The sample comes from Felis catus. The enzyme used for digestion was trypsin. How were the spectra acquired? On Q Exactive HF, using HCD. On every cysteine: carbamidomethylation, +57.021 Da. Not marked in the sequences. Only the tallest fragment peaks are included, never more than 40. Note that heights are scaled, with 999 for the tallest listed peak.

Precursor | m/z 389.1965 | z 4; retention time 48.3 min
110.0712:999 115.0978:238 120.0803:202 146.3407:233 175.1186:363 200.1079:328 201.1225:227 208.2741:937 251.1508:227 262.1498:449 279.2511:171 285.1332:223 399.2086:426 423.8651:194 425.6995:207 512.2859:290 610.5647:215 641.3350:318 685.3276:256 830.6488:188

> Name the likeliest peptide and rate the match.
- ALHFDTVEEIHSR | 0.99

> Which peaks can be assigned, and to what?
110.0712 (imm. H) | 120.0803 (imm. F) | 175.1186 (y1) | 200.1079 (y3²⁺) | 201.1225 (internal TV) | 251.1508 (internal LH) | 262.1498 (y2) | 285.1332 (internal HF) | 399.2086 (y3) | 641.3350 (y5) | 685.3276 (b6)

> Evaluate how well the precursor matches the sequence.
The error is -4.2 ppm, given a calculated m/z of 389.1981.

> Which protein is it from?
Serpin domain-containing protein (SERPINB1, A0ABI7ZJH1), residues 133 to 145.

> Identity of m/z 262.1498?
The ion y2 gives the peak at m/z 262.1498; it corresponds to the last 2 residues (SR), charge 1+.

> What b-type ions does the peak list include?
b6.